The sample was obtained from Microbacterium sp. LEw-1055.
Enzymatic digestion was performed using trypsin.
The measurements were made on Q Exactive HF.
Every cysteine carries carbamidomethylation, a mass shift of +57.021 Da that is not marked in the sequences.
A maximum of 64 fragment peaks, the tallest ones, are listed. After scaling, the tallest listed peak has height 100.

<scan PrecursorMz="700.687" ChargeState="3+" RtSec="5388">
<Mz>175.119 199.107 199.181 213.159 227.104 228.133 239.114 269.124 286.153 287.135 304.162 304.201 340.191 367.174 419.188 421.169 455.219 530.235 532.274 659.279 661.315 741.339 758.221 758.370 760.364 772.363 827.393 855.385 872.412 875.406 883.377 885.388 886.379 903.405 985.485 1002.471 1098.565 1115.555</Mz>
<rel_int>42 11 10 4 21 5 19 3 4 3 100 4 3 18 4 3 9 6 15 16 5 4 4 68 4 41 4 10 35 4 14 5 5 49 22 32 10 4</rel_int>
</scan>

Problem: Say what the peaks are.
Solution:
y_1: 175.12
y_2: 304.16
y_3: 419.19
y_4: 532.27
y_5: 661.32
y_6: 758.37
y_7: 872.41
b_2: 239.11
b_3: 367.17
b_4: 530.24
b_5: 659.28
b_6: 772.36
b_7: 903.41
b_8: 1002.47
b_9: 1115.56
y_2-H2O: 286.15
y_2-NH3: 287.14
y_6-NH3: 741.34
y_7-NH3: 855.39
b_7-H2O: 885.39
b_7-NH3: 886.38
a_7: 875.41
int. PE-CO: 199.11
int. VI: 213.16
int. PE: 227.10
int. LN: 228.13
int. QYE: 421.17

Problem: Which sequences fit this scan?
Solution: THQYELMVILNPEIDER
Certainty: 99%

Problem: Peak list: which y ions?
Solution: y1, y2, y3, y4, y5, y6 and y7.

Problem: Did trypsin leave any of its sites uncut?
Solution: The peptide contains none.